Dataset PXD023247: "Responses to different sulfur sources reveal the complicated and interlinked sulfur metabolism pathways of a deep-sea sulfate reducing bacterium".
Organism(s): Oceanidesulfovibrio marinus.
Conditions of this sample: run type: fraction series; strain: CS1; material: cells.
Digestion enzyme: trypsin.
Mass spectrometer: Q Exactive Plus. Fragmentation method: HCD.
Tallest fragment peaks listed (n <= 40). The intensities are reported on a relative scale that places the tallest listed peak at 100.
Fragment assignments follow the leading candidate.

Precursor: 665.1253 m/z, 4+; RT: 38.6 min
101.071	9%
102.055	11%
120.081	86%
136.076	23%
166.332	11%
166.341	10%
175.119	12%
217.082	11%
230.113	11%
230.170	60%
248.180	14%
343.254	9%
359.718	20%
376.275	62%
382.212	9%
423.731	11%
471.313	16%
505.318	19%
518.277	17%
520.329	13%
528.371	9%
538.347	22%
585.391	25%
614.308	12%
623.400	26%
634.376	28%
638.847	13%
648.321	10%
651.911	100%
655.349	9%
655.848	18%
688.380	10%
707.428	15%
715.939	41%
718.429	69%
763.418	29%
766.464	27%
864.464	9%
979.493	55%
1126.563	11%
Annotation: y1 +K[TMT6plex] = 376.275; y3 +GS = 520.329; y5 +PT = 718.429; y5^2 = 359.718; y6^2 +K[TMT6plex] = 538.347; y8^2 +GL = 623.400; y9^2 +G = 651.911; y10^2 +Q = 715.939; y11^2 +T = 766.464; b1 +[TMT6plex]-I = 343.254; b3 +AG = 471.313; b4 +Y = 634.376; b5 +E = 763.418; b6 +T = 864.464; b7 +D = 979.493; b8 +F = 1126.563; y10-17^2 = 707.428; internal TD = 217.082; internal TQ = 230.113; internal GLK[TMT6plex] = 528.371; internal GGLK[TMT6plex] = 585.391; imm. Q = 101.071; imm. E = 102.055; imm. F = 120.081; imm. Y = 136.076; whole tag = 230.170
Hits: {"[TMT6plex]-IAGYETDFTQGGLK[TMT6plex]PTGSK[TMT6plex]": "99%"}
Mass error: +1.5 ppm; Intensity explained: 82%; Bond coverage: 14 of 18; Neutral mass: 2656.472 Da